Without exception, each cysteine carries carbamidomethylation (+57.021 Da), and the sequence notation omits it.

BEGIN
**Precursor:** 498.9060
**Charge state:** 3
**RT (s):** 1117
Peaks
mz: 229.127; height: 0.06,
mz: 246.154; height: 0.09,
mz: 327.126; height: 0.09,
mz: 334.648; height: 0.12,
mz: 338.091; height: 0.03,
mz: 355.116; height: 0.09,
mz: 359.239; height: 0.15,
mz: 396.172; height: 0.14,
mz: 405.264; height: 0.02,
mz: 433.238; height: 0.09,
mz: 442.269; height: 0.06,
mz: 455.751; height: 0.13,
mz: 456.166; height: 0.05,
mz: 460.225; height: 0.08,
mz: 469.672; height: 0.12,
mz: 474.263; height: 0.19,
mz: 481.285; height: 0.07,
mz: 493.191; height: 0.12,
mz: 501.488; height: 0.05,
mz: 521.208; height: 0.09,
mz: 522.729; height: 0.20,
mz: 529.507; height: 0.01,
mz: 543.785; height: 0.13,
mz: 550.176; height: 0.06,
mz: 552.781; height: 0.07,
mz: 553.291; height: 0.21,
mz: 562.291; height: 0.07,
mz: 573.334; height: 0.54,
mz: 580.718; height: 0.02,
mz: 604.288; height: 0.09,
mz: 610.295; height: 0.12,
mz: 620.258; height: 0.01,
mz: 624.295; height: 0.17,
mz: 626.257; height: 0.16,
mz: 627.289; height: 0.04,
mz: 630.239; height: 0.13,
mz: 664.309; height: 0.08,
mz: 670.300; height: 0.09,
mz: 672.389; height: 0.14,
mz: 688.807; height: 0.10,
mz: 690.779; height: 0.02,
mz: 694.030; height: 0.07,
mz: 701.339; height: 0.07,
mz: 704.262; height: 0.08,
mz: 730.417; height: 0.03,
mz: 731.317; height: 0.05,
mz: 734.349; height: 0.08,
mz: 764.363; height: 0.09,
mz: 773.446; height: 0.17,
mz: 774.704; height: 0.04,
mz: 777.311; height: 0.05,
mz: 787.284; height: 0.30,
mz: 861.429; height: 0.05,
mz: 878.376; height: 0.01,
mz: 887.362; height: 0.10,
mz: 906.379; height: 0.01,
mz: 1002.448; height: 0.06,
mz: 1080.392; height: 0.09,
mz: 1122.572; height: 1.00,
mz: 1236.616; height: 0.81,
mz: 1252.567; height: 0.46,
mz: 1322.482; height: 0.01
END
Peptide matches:
* EENPDHTVVDLAR: 0.99
PTMs: none
Monoisotopic mass: 1493.7110 Da
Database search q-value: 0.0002
Protein: ABC transporter domain-containing protein (PDIGIT_LOCUS9328, A0A9W4UJW4)
Residues: 232-244
Observed mass: 1493.696 Da
Assignments:
mz,ion
229.127,y2-NH3
246.154,y2
327.126,int NPD
355.116,b3-H2O
359.239,y3
455.751,y8++
456.166,int ENPD
474.263,y4
552.781,y10-H2O++
553.291,y10-NH3++
573.334,y5
610.295,y11-NH3++
672.389,y6
704.262,b6-H2O
773.446,y7
1122.572,y10
1236.616,y11

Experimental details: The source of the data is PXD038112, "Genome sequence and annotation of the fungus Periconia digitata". The origin of the sample is Periconia digitata. Conditions of this sample: strain: Y3 (CNCM I-4278); material: mycelium. Enzyme used for proteolysis: trypsin. Mass spectrometer used: timsTOF Pro.